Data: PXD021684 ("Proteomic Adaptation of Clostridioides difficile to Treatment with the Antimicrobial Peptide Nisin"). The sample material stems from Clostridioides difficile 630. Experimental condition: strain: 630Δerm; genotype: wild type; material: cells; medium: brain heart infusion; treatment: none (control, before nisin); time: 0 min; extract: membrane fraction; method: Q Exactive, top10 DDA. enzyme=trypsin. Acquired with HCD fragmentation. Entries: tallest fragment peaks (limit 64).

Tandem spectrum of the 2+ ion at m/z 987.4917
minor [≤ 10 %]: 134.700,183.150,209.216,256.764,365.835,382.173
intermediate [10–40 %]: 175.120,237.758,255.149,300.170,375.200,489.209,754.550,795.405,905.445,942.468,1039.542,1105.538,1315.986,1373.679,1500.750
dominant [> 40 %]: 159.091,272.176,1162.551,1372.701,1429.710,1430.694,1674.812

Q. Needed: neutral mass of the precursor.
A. The expression (m/z − 1.00728) × 2 evaluates to 1972.969 Da.

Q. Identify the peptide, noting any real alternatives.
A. WISSAGPLGYFSYAVAER (very high, 99%)

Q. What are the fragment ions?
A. 159.091 = imm(W), 175.120 = y1, 272.176 = a2, 300.170 = b2, 375.200 = y3, 795.405 = y7, 942.468 = y8, 1105.538 = y9, 1162.551 = y10, 1372.701 = y12, 1429.710 = y13, 1500.750 = y14, 1674.812 = y16

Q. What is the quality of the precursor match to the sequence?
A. Theoretical m/z = 987.4914, thus error = +0.3 ppm.

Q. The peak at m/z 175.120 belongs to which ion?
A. The signal at m/z 175.120 is annotated y1: the last residue (R), charge 1+.

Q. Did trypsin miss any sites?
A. No missed sites.

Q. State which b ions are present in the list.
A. b2.